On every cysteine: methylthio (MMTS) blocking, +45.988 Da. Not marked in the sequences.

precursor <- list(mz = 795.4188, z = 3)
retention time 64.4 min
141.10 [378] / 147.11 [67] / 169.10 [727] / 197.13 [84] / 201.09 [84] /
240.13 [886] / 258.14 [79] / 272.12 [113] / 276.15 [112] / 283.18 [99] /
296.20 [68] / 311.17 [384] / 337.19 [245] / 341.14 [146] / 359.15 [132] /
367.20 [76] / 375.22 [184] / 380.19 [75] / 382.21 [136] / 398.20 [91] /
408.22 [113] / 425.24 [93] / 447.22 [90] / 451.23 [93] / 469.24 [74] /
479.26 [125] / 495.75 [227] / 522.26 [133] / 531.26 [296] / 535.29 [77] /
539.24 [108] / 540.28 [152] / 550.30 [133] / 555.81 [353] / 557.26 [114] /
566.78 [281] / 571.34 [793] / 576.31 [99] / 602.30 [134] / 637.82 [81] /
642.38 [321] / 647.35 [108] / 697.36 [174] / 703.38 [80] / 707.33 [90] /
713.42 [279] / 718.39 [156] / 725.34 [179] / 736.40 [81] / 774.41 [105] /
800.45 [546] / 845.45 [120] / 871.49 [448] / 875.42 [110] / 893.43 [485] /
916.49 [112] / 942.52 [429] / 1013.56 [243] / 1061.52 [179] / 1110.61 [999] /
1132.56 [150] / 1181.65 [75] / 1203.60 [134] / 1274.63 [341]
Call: EAASPTPAPAPAAAAPAAASAAPVVEK
Reliability: probable
Calculated mass: 2383.2383 Da | Precursor mass error: -1.6 ppm | Cleavages seen: 20 of 26 | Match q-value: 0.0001 | Species: Marchantia polymorpha | Observed mass: 2383.235 Da | Order not shown by the fragments: E1-A2, P5-T6, P7-A8, P9-A10, P11-A12, P23-V24
Fragment matches:
* 141.10 = internal-PA-CO
* 147.11 = y1
* 169.10 = internal-PA
* 197.13 = internal-PV
* 201.09 = b2
* 240.13 = internal-APA
* 258.14 = y2-H2O
* 272.12 = b3
* 276.15 = y2
* 296.20 = internal-PVV
* 311.17 = internal-APAA
* 337.19 = internal-PAPA
* 341.14 = b4-H2O
* 359.15 = b4
* 367.20 = internal-PTPA
* 375.22 = y3
* 382.21 = internal-PAAAA
* 398.20 = internal-PAAAS
* 408.22 = internal-PAPAA
* 425.24 = internal-PVVE
* 469.24 = internal-PAAASA
* 479.26 = internal-PAPAAA
* 535.29 = internal-PTPAPA
* 539.24 = b6-H2O
* 555.81 = y12(2+)
* 557.26 = b6
* 571.34 = y5
* 642.38 = y6
* 707.33 = b8-H2O
* 713.42 = y7
* 725.34 = b8
* 800.45 = y8
* 871.49 = y9
* 875.42 = b10-H2O
* 893.43 = b10
* 942.52 = y10
* 1013.56 = y11
* 1061.52 = b12
* 1110.61 = y12
* 1132.56 = b13
* 1181.65 = y13
* 1203.60 = b14
* 1274.63 = b15

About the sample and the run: The sample was sourced from Marchantia polymorpha. The proteins had been digested by trypsin. The spectra come from Orbitrap Exploris 480, and fragmentation was by HCD.